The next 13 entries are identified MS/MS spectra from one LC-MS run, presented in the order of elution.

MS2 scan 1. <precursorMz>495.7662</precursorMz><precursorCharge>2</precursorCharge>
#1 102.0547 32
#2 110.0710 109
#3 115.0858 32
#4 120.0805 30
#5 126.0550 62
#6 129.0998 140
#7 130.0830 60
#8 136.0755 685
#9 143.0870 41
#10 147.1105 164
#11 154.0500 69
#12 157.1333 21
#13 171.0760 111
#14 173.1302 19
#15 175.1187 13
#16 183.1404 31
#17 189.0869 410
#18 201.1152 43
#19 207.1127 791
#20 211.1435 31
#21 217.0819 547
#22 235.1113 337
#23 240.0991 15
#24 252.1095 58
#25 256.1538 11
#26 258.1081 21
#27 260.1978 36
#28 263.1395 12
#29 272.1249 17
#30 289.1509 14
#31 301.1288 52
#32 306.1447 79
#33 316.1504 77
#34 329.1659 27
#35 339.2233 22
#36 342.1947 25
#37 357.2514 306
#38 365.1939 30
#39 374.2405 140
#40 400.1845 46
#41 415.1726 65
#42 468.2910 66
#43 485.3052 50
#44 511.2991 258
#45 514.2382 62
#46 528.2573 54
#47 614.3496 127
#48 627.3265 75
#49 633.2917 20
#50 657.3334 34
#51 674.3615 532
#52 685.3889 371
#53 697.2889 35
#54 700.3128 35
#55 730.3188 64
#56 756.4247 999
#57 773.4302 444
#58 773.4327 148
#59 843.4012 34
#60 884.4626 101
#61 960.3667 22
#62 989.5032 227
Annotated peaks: y7+ = 756.4247, a2+ = 207.1127, imm(Y) = 136.0755, y6+ = 685.3889, b2+ = 235.1113, y3+ = 357.2514, y1+ = 147.1105, y5+ = 614.3496, b3+ = 306.1447, y4-NH3+ = 468.2910, y4+ = 485.3052, AAEQ internal = 400.1845, y2+ = 260.1978, imm(E) = 102.0547, PL internal = 211.1435, EQ internal = 258.1081, AAE internal = 272.1249, EQ-H2O internal = 240.0991
Candidate sequences:
1. AYAAEQPLK (99%)
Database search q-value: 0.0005

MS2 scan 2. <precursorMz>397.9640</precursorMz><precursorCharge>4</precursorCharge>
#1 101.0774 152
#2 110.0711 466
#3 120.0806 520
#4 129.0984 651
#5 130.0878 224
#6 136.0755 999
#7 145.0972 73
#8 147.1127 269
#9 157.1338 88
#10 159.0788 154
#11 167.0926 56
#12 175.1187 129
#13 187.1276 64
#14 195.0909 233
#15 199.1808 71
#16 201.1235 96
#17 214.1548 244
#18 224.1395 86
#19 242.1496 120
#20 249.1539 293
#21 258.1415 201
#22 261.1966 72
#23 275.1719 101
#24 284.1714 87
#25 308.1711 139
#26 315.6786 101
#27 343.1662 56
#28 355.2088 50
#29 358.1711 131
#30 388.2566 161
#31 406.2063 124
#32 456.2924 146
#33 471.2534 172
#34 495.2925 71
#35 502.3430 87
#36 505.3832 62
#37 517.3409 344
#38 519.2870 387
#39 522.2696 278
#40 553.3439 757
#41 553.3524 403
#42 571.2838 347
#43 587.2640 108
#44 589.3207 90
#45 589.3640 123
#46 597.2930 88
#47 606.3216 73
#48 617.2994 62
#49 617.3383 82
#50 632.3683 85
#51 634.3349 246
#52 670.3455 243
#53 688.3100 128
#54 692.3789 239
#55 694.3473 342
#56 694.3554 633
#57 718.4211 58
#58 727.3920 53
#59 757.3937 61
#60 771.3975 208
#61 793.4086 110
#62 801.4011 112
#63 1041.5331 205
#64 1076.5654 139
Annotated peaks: imm(Y) = 136.0755, imm(H) = 110.0711, y5+ = 571.2838, y1+ = 147.1127, y6+ = 670.3455, y1-NH3+ = 130.0878, y7+ = 771.3975, b4+ = 471.2534, b3+ = 358.1711, y2+ = 284.1714, y3+ = 355.2088
Candidate sequences:
1. KNDIYIATVSEAHK (99%)
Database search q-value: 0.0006

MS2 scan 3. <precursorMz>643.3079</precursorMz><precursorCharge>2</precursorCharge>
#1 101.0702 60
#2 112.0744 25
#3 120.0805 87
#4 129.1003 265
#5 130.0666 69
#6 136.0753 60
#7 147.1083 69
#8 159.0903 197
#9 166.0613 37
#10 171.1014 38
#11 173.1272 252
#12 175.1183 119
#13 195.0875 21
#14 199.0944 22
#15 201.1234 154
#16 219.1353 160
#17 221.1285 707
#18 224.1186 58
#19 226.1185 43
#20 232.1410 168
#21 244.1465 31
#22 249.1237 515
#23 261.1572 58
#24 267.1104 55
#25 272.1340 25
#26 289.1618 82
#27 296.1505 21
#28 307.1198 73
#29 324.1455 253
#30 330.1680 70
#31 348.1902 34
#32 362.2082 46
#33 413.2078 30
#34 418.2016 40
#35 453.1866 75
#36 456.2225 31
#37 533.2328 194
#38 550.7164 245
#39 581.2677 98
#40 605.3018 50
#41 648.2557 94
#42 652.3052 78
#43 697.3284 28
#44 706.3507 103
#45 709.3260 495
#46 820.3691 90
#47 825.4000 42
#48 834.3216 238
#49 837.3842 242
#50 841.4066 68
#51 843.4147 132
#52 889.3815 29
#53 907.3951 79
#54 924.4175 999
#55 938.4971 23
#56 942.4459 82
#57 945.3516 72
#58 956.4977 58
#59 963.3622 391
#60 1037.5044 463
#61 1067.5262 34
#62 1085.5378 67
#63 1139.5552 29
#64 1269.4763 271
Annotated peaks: y8+ = 924.4175, a2+ = 221.1285, b2+ = 249.1237, y6+ = 709.3260, y9+ = 1037.5044, IS-CO internal = 173.1272, y7+ = 837.3842, IS internal = 201.1234, y1+ = 175.1183, y4+ = 581.2677, imm(F) = 120.0805, y2+ = 289.1618, y8-NH3+ = 907.3951, y5+ = 652.3052, imm(Y) = 136.0753, imm(Q) = 101.0702, FI internal = 261.1572, b3+ = 362.2082, y3+ = 418.2016, FIS internal = 348.1902, y2-NH3+ = 272.1340
Candidate sequences:
1. TFISQGAYENR (90%)
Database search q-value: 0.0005

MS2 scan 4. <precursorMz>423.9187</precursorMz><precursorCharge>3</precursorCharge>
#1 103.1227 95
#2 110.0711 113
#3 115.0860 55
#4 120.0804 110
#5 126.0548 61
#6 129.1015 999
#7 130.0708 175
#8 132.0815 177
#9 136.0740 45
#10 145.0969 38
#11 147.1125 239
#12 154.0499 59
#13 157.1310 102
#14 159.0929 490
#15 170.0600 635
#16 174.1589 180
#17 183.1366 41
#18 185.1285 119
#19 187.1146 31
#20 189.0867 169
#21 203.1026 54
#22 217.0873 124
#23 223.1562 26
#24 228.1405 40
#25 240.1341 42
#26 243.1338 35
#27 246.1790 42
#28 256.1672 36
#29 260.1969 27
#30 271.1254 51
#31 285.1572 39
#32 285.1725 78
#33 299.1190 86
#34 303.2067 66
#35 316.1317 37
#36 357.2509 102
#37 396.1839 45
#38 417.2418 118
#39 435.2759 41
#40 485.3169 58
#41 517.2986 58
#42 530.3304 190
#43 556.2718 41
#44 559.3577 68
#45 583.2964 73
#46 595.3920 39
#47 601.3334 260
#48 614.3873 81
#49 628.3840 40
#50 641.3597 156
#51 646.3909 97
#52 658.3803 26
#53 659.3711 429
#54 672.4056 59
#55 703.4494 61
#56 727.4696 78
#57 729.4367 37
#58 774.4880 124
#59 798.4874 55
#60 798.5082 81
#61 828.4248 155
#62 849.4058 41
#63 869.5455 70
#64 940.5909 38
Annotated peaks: y1-H2O+ = 129.1015, y1+ = 147.1125, a2+ = 189.0867, y3+ = 357.2509, y5+ = 614.3873, y7+ = 798.5082, y6+ = 727.4696, y8+ = 869.5455, y8++ = 435.2759, y9+ = 940.5909, y2+ = 260.1969
Candidate sequences:
1. SEIAAAIEKPLK (90%)
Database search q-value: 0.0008

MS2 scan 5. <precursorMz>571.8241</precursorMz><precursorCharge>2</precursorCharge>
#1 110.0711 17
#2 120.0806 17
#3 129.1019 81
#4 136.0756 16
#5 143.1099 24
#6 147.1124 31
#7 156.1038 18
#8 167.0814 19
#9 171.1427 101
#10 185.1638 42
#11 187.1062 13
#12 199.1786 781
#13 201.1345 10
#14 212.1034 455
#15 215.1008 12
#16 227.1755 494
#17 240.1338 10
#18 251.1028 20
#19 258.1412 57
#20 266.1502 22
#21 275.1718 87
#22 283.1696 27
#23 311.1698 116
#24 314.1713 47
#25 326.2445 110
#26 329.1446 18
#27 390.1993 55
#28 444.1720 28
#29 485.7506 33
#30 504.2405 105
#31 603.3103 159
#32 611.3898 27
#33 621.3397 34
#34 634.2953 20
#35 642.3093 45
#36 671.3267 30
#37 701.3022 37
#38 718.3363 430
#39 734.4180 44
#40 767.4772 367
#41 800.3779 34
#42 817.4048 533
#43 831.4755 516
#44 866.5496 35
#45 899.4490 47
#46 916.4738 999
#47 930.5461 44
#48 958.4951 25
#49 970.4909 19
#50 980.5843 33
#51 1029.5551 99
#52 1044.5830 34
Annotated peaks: y8+ = 916.4738, a2+ = 199.1786, y7+ = 817.4048, b2+ = 227.1755, y6+ = 718.3363, y5+ = 603.3103, b3+ = 326.2445, y4+ = 504.2405, y9+ = 1029.5551, y2+ = 275.1718, y1-H2O+ = 129.1019, y3+ = 390.1993, y8-NH3+ = 899.4490, VVD internal = 314.1713, y7-NH3+ = 800.3779, y1+ = 147.1124, DVND internal = 444.1720, DVN internal = 329.1446, VD-CO internal = 187.1062, VD internal = 215.1008
Candidate sequences:
1. IIVVDVNDQK (99%)
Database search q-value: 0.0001

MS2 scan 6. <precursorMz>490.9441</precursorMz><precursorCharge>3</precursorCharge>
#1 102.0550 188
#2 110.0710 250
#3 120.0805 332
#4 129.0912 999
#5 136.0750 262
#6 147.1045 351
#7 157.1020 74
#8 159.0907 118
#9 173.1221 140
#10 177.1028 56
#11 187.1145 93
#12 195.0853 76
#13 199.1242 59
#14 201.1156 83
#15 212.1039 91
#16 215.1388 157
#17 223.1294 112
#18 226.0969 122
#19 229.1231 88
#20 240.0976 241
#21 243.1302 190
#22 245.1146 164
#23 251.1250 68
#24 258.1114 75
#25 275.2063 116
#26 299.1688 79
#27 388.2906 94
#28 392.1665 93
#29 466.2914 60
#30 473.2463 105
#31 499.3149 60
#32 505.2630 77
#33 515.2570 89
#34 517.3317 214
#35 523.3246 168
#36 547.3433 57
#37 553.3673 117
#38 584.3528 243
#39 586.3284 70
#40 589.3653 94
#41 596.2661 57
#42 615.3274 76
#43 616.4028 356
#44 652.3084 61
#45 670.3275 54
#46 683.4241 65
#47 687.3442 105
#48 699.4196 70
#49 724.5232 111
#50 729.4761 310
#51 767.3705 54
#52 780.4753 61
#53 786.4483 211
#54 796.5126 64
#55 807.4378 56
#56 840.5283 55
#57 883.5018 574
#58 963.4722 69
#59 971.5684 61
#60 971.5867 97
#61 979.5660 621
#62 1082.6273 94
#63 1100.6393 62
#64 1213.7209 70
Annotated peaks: y5+ = 616.4028, y6+ = 729.4761, y4+ = 517.3317, imm(E) = 102.0550, y2+ = 275.2063, y3+ = 388.2906, y4-H2O+ = 499.3149, b5-H2O+ = 596.2661
Candidate sequences:
1. DQLEQQLVELKK (90%)
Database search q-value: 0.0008

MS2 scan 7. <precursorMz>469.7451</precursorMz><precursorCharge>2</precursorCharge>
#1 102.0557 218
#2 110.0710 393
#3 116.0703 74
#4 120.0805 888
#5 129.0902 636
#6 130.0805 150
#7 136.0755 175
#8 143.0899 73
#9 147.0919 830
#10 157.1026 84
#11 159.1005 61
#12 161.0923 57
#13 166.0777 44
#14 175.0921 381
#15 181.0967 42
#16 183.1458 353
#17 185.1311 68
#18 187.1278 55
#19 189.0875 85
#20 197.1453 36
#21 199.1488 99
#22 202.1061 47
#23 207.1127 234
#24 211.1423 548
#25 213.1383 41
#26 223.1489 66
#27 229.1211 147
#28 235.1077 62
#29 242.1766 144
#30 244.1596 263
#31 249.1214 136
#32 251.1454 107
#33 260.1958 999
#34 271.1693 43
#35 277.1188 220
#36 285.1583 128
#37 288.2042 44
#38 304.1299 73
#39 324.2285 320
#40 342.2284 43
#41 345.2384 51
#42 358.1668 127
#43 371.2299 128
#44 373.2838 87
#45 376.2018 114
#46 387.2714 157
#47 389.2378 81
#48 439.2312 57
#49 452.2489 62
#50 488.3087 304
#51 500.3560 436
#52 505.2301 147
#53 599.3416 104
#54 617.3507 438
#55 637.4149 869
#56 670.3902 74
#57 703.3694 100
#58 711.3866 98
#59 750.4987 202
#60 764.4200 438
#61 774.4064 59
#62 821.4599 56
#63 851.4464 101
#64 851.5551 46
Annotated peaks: y2+ = 260.1958, imm(F) = 120.0805, y5+ = 617.3507, y6+ = 764.4200, y4+ = 488.3087, imm(E) = 102.0557, FEVE internal = 505.2301, y3-H2O+ = 371.2299, y5-H2O+ = 599.3416, y7+ = 851.4464, y3+ = 389.2378, b3-H2O+ = 304.1299
Candidate sequences:
1. SSFEVEIK (99%)
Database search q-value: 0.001

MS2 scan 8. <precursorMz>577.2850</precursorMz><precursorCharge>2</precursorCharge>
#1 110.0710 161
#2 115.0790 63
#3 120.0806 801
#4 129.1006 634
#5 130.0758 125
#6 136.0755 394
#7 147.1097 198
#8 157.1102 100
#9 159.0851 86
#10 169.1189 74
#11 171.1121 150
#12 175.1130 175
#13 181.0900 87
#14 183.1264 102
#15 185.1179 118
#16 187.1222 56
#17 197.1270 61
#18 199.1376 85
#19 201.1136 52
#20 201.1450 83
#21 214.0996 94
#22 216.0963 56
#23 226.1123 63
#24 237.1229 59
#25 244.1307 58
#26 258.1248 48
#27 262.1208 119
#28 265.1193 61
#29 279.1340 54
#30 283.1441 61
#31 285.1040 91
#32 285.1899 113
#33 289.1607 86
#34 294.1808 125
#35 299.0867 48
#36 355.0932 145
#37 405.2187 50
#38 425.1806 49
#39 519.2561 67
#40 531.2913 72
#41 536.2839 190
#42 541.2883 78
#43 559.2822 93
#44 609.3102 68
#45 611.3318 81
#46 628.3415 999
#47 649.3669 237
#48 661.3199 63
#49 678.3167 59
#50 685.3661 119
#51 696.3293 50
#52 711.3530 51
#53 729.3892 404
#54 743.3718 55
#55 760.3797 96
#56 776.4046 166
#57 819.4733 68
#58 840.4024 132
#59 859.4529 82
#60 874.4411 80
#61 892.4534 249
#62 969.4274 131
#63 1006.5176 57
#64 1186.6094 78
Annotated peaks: y5+ = 628.3415, imm(F) = 120.0806, y6+ = 729.3892, imm(Y) = 136.0755, y7+ = 892.4534, b3+ = 262.1208, y1-H2O+ = 157.1102, y2+ = 289.1607, y7-H2O+ = 874.4411, y4+ = 531.2913, b4+ = 425.1806
Candidate sequences:
1. GGFYTPLENR (99%)
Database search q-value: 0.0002

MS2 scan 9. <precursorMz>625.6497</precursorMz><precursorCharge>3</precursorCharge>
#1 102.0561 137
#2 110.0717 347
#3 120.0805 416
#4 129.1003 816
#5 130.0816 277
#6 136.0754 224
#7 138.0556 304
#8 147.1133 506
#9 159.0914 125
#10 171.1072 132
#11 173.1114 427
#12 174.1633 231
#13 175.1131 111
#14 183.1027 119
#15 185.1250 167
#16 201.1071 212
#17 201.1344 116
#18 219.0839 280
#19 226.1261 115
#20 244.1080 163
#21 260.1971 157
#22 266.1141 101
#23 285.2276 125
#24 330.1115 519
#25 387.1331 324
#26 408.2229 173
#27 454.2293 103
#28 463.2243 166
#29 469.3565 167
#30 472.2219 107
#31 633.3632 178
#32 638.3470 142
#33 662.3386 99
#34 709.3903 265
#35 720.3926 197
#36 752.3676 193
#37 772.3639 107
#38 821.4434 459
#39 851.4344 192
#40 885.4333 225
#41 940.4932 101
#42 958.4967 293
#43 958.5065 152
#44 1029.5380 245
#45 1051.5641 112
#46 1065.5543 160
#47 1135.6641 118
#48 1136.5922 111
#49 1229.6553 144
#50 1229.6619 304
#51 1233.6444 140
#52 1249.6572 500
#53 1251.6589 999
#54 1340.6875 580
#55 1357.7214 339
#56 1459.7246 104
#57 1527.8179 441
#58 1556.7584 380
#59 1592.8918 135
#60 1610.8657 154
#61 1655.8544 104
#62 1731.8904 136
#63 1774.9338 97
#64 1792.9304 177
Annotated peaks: y12-NH3+ = 1340.6875, b3-H2O+ = 330.1115, y1+ = 147.1133, y7+ = 821.4434, y14+ = 1527.8179, imm(F) = 120.0805, imm(H) = 110.0717, y12+ = 1357.7214, b4-H2O+ = 387.1331, y8+ = 958.4967, y9+ = 1029.5380, y6+ = 720.3926, y5+ = 633.3632, y2+ = 260.1971, y15-CH4SO+ = 1610.8657, y11+ = 1229.6553, a1+ = 102.0561, b5-CH4SO+ = 454.2293, y8-H2O+ = 940.4932
Candidate sequences:
1. EAM(ox)GIQSLAHTSPEFIK (99%)
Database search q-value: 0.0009

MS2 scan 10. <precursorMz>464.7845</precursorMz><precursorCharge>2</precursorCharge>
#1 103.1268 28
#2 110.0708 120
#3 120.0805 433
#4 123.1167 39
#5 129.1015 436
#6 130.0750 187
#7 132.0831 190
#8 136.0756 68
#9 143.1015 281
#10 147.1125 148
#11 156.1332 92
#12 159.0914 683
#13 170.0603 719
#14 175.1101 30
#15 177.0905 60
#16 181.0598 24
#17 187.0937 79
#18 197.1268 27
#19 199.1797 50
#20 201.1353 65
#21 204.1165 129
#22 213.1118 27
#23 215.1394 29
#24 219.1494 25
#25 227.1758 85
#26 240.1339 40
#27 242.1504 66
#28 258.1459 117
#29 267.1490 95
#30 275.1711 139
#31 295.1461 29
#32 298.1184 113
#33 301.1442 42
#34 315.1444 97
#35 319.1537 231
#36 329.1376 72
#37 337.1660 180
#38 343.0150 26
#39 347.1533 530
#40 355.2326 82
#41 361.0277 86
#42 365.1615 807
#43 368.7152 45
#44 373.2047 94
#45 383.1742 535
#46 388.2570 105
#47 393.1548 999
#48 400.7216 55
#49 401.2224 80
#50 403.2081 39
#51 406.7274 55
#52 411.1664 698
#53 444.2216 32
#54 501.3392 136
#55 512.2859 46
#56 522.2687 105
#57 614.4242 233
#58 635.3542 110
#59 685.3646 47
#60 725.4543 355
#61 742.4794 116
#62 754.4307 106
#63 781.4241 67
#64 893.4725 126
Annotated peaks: imm(W) = 159.0914, y1-H2O+ = 129.1015, y6-NH3+ = 725.4543, y5+ = 614.4242, y1+ = 147.1125, y2+ = 275.1711, y4+ = 501.3392, y2-NH3+ = 258.1459, y6+ = 742.4794, b2-NH3+ = 298.1184, y3+ = 388.2570, b2+ = 315.1444, QIL internal = 355.2326
Candidate sequences:
1. WQILLQK (99%)
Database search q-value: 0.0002

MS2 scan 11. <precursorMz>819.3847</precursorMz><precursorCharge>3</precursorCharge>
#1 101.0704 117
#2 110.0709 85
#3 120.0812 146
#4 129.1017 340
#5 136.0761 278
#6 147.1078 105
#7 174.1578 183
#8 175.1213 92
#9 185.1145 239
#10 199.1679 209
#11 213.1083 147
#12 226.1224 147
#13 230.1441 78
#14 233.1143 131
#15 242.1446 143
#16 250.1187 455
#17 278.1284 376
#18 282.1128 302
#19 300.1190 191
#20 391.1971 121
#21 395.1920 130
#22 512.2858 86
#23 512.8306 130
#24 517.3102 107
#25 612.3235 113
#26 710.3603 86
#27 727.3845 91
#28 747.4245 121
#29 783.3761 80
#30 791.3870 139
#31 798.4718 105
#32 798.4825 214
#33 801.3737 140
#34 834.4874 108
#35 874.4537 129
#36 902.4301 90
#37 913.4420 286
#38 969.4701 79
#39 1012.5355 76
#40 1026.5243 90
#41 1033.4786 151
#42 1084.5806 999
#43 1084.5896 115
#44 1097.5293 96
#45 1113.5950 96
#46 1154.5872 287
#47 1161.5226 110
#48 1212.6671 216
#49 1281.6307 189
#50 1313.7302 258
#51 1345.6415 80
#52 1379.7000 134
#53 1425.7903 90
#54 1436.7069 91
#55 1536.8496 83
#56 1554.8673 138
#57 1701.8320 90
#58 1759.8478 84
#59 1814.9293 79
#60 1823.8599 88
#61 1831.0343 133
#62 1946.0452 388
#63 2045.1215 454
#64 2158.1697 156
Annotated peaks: a2+ = 250.1187, y1-H2O+ = 129.1017, imm(Y) = 136.0761, y8+ = 1033.4786, b3+ = 391.1971, imm(Q) = 101.0704, y9+ = 1161.5226, y9-CH4SO+ = 1097.5293, y7+ = 902.4301, y15+ = 1823.8599, imm(H) = 110.0709, y15-CH4SO+ = 1759.8478, y11+ = 1345.6415, y8-CH4SO+ = 969.4701
Candidate sequences:
1. NYINQYSEVAIQMVM(ox)HM(ox)QPK (85%)
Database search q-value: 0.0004
Probably co-isolated: DPSLVDYIQITKPIYVAHTAGR (3+, m/z 819.78): y1+ = 175.1213, b3+ = 300.1190, y6+ = 612.3235, y8+ = 874.4537, y10+ = 1084.5896, y12+ = 1313.7302, y16+ = 1831.0343, y17+ = 1946.0452, y18+ = 2045.1215

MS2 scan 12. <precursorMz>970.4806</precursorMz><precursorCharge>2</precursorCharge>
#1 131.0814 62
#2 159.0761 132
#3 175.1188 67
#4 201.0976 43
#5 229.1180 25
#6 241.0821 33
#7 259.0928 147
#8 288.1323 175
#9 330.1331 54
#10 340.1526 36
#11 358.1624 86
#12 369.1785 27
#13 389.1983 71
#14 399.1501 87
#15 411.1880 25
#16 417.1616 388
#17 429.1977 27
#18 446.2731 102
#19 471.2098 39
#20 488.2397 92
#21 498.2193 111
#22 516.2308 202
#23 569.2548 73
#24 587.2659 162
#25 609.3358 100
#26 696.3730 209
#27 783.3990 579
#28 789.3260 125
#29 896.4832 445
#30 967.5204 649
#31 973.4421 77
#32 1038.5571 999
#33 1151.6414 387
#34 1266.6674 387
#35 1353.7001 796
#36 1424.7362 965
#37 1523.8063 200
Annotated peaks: y10+ = 1038.5571, y14+ = 1424.7362, y13+ = 1353.7001, y9+ = 967.5204, y7+ = 783.3990, y8+ = 896.4832, b4+ = 417.1616, y11+ = 1151.6414, y12+ = 1266.6674, y6+ = 696.3730, b5+ = 516.2308, y15+ = 1523.8063, b6+ = 587.2659, EE internal = 259.0928, b2+ = 159.0761, b8+ = 789.3260, b5-H2O+ = 498.2193, y4+ = 446.2731, y5+ = 609.3358, b4-H2O+ = 399.1501, EEV internal = 358.1624, b10+ = 973.4421, b6-H2O+ = 569.2548, y1+ = 175.1188, a2+ = 131.0814, EEV-H2O internal = 340.1526, EE-H2O internal = 241.0821, AEEV internal = 429.1977, EV internal = 229.1180
Candidate sequences:
1. SAEEVASDIAALSSYGTIR (99%)
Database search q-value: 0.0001

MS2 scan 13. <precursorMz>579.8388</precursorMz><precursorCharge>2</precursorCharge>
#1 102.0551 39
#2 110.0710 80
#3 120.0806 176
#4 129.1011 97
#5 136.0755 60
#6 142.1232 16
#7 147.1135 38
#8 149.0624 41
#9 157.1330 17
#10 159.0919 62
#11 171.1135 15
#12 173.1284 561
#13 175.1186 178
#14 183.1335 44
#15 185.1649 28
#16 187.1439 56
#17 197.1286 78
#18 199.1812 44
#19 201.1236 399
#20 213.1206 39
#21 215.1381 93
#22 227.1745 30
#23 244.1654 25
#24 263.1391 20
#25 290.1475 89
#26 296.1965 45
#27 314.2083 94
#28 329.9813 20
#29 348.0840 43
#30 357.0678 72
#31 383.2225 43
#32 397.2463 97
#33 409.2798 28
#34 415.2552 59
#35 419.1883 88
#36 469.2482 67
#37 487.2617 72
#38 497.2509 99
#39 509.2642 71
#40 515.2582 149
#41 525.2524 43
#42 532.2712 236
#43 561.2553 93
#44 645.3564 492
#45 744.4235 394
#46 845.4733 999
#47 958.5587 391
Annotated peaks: y7+ = 845.4733, a2+ = 173.1284, y5+ = 645.3564, b2+ = 201.1236, y6+ = 744.4235, y8+ = 958.5587, y4+ = 532.2712, y1+ = 175.1186, b4-H2O+ = 397.2463, b3+ = 314.2083, IT internal = 215.1381, y2+ = 290.1475, y3+ = 419.1883, IT-H2O internal = 197.1286, b4+ = 415.2552, IT-CO internal = 187.1439, b3-H2O+ = 296.1965, LI-CO internal = 199.1812, imm(E) = 102.0551, LI internal = 227.1745
Candidate sequences:
1. SLITVLLEDR (99%)
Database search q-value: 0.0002

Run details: Digestion enzyme: trypsin.